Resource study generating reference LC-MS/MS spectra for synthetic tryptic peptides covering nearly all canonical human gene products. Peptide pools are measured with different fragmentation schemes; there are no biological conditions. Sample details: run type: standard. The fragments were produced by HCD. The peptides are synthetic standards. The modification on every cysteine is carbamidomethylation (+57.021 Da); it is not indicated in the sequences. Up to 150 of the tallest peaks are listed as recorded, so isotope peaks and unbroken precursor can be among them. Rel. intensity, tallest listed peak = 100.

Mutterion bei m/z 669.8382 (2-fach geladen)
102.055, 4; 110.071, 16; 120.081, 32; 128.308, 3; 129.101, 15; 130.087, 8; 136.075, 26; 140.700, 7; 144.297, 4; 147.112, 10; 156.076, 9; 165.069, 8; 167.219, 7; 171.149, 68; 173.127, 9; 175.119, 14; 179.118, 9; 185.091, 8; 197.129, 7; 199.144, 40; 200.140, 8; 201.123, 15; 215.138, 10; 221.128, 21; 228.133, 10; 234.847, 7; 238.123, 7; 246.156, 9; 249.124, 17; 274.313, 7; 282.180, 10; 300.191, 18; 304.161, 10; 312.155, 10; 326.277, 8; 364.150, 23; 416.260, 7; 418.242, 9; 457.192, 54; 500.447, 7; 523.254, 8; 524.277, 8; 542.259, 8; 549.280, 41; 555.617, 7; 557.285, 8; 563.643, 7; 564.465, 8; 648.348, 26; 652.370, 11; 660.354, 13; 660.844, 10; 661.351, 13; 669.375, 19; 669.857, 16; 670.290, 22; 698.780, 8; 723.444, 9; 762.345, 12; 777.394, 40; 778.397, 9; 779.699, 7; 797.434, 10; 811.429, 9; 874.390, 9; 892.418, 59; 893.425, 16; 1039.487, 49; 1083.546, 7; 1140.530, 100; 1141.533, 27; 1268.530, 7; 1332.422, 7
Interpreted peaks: 102.055 is imm(E) | 120.081 is imm(F) | 171.149 is a_2 | 173.127 is int. VT-CO | 175.119 is y_1 | 199.144 is b_2 | 201.123 is int. VT | 221.128 is int. TF-CO | 246.156 is y_2 | 249.124 is int. TF | 282.180 is b_3-H2O | 300.191 is b_3 | 364.150 is int. TFD | 418.242 is y_4 | 549.280 is y_5 | 648.348 is y_6 | 660.844 is prec-H2O^2+ | 661.351 is prec-H2O^2+ iso1 | 777.394 is y_7 | 778.397 is y_7 iso1 | 892.418 is y_8 | 893.425 is y_8 iso1 | 1039.487 is y_9 | 1140.530 is y_10 | 1141.533 is y_10 iso1
Likeliest peptide: VVTFDEVMATAR, confident, 99%
Modifications: none; Formula: C58H95N15O19S; Monoisotopic mass: 1337.6649 Da; Error: -2.3 ppm; Share of listed intensity explained: 57%; Cleavages seen: 9 of 11; Order taken from the database: A9-T10